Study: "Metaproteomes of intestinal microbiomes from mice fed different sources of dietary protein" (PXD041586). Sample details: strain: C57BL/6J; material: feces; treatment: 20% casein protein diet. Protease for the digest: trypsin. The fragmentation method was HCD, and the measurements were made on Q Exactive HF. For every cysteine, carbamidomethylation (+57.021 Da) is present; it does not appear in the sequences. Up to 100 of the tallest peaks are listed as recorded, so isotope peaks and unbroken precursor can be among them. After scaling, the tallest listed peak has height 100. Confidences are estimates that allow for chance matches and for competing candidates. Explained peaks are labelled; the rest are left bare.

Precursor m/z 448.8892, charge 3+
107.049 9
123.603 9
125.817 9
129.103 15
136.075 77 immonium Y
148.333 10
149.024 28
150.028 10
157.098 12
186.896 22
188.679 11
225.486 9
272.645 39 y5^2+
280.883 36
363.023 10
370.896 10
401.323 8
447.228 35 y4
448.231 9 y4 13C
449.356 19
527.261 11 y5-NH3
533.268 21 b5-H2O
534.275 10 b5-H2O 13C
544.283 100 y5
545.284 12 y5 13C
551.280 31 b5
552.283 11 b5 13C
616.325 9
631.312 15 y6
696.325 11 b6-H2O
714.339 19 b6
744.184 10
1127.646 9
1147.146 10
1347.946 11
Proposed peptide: KTASYYSPSGQR
ID confidence: strong
Modified residues: none
Chemical formula: C58H89N17O20
Calculated monoisotopic mass: 1343.6470 Da
Matched intensity: 59%
Backbone bonds with an ion: 4 of 11
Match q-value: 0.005